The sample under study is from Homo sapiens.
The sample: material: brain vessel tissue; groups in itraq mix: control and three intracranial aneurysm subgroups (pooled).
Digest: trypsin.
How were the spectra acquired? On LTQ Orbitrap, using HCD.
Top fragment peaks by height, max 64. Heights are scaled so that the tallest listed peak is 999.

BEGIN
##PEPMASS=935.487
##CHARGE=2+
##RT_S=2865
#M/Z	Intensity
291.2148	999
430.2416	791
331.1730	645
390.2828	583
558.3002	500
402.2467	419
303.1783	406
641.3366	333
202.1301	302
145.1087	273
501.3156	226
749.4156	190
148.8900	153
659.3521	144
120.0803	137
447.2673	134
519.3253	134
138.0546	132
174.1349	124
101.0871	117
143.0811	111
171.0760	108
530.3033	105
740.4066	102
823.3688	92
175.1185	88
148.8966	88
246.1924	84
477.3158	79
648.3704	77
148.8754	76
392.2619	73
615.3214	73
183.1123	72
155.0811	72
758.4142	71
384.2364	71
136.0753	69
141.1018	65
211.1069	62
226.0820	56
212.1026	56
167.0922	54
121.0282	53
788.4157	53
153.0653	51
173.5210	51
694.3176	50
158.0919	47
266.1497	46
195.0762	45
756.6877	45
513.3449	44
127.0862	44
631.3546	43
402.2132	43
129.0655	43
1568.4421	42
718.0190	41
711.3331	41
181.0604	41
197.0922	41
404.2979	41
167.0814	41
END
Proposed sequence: (+144.10)-GEVQTVTFDTEEVK(+144.10) - 99%
Calculated mass: 1868.9611 Da; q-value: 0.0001; Protein: Collagen alpha-1(XII) chain (COL12A1, Q99715); Species: Homo sapiens; Precursor neutral mass: 1868.959 Da
Identified fragments:
- y1, 291.21
- y2, 390.28
- y3, 519.33
- y4, 648.37
- y5, 749.42
- b1, 202.13
- b2, 331.17
- b3, 430.24
- b4, 558.30
- b5, 659.35
- b6, 758.41
- y3-H2O, 501.32
- b5-H2O, 641.34
- b6-H2O, 740.41
- a1, 174.13
- a2, 303.18
- a3, 402.25
- a4, 530.30
- a5, 631.35
- Imm-F, 120.08
- intact tag, 145.11